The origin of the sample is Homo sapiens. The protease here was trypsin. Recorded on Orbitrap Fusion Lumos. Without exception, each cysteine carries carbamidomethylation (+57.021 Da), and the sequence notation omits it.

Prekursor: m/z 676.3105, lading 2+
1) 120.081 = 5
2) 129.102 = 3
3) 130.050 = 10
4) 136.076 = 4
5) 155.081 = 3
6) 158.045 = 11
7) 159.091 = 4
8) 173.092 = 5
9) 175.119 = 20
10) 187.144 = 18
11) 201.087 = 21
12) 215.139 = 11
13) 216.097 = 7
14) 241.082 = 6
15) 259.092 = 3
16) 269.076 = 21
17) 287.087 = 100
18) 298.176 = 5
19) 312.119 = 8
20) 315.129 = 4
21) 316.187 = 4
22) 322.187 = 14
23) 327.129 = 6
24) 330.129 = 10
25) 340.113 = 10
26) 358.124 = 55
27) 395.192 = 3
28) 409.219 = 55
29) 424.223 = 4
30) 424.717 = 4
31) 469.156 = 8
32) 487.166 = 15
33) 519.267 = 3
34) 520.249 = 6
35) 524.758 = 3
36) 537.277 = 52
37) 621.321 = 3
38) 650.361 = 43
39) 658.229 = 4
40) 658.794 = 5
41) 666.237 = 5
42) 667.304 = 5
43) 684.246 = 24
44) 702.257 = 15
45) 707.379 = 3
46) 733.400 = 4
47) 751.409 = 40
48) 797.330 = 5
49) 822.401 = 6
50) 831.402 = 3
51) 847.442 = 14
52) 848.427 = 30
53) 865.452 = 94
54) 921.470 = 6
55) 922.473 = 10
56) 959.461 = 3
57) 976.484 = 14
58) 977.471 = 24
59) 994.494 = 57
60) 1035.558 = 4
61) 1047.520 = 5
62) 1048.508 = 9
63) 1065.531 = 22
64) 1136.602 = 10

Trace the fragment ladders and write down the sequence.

The precursor ion (m/z 676.3105, charge 2+) has a neutral mass of 1350.606 Da.

y-ion series, C-terminus onward, starting at 19.018 (water plus a proton):
y1 175.119: +156.101 = R
y2 322.187: +147.068 = F
y3 409.219: +87.032 = S
y4 537.277: +128.058 = Q
y5 650.361: +113.084 = L/I
y6 751.409: +101.048 = T
y7 865.452: +114.043 = N
y8 994.494: +129.042 = E
y9 1065.531: +71.037 = A
Subtracting the last y ion from MH+: 286.08 = a stretch that the mass alone does not identify

b series, read from the N-terminus, starting from a proton (1.007):
b1 158.045: +157.038 = E with the terminal +27.99
b2 287.087: +129.042 = E
b3 358.124: +71.037 = A
b4 487.166: +129.042 = E
b6 702.257: +215.091 = a mass that would fit N + T, or Q + S

[Formyl]-EEAENTLQSFR is the matched peptide, and its calculated mass is 1350.605 Da. Note that the steps do not separate L from I.

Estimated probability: 90%
Ion assignments: b2 = 287.09 | y7 = 865.45 | y8 = 994.49 | y3 = 409.22 | b3 = 358.12 | y4 = 537.28 | y5 = 650.36 | y6 = 751.41 | y7-17 = 848.43 | b6-18 = 684.25 | y8-17 = 977.47 | y9 = 1065.53 | b2-18 = 269.08 | internal EA = 201.09 | y1 = 175.12 | internal TL-28 = 187.14 | b4 = 487.17 | b6 = 702.26 | y2 = 322.19 | y8-18 = 976.48 | y7-18 = 847.44 | b1 = 158.05 | internal TL = 215.14 | a1 = 130.05 | a3 = 330.13 | b3-18 = 340.11 | y9-17 = 1048.51 | b4-18 = 469.16 | internal NT = 216.10 | y4-17 = 520.25 | Imm-F = 120.08 | internal EA-28 = 173.09 | b7-18 = 797.33 | parent-18^2 = 667.30 | y9-18 = 1047.52 | y6-18 = 733.40 | y7-18^2 = 424.22 | internal AEN = 315.13 | y7-17^2 = 424.72 | y4-18 = 519.27 | a2 = 259.09 | y9-17^2 = 524.76